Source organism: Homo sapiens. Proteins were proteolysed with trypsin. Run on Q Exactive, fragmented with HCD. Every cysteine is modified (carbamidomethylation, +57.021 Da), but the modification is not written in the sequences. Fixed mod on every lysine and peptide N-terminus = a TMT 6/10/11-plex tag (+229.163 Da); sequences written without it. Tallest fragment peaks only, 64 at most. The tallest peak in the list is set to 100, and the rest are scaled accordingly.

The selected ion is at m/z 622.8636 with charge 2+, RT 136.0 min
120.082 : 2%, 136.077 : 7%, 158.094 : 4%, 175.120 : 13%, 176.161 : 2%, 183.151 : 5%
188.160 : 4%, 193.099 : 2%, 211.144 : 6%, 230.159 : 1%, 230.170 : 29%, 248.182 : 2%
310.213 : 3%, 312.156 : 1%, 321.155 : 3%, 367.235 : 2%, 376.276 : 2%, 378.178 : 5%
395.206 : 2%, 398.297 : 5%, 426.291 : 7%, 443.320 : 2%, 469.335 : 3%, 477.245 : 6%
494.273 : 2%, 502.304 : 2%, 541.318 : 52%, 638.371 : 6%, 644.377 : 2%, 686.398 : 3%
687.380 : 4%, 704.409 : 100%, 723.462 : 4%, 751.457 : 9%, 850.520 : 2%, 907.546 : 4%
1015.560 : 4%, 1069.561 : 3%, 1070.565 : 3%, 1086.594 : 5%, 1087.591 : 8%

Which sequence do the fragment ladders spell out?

Since the precursor at m/z 622.8636 has charge 2+, its neutral mass is 1243.713 Da.

The y-ion series, read from the C-terminus, with a start of 19.018 (water plus a proton):
y1 175.120: +156.102 = R
y3 395.206: +220.086 = a gap that fits G + Y (order open)
y4 494.273: +99.067 = V
y6 704.409: +210.136 = a gap that fits L/I + P (order open)
MH+ exceeds the last y ion by 540.31, corresponding to residues not identified by this step

b ions, from the N-terminus, starting at a proton (1.007):
b2 426.291: +425.284 = a gap that fits P + V, after taking off the terminal +229.16 (order open)
b3 541.318: +115.027 = D
b4 638.371: +97.053 = P
b5 751.457: +113.086 = L/I
b6 850.520: +99.063 = V
b7 907.546: +57.026 = G
Going from the last b ion to the whole peptide (MH+ minus water): 319.16 = a gap that fits R + Y (order open)

From b 907.546, y 175.120 and the neutral mass: 163.06 = Y

That gives <gap 425.284>DPLVGYR; these steps do not settle the rest. Read L as L or I.

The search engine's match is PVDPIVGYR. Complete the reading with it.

- [TMT6plex]-PV: calculated 425.284, observed 425.284
Peptide mass: 1243.713 Da (calculated).

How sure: 0.99
Peak labels: 136.077 = imm(Y), 158.094 = y1-NH3, 175.120 = y1, 183.151 = internal PI-CO, 211.144 = internal PI, 230.170 = tag ion, 310.213 = internal PIV, 312.156 = internal VDP, 321.155 = y2-NH3, 367.235 = internal PIVG, 378.178 = y3-NH3, 395.206 = y3, 398.297 = a2, 426.291 = b2, 477.245 = y4-NH3, 494.273 = y4, 541.318 = b3, 638.371 = b4, 687.380 = y6-NH3, 704.409 = y6, 723.462 = a5, 751.457 = b5, 850.520 = b6, 907.546 = b7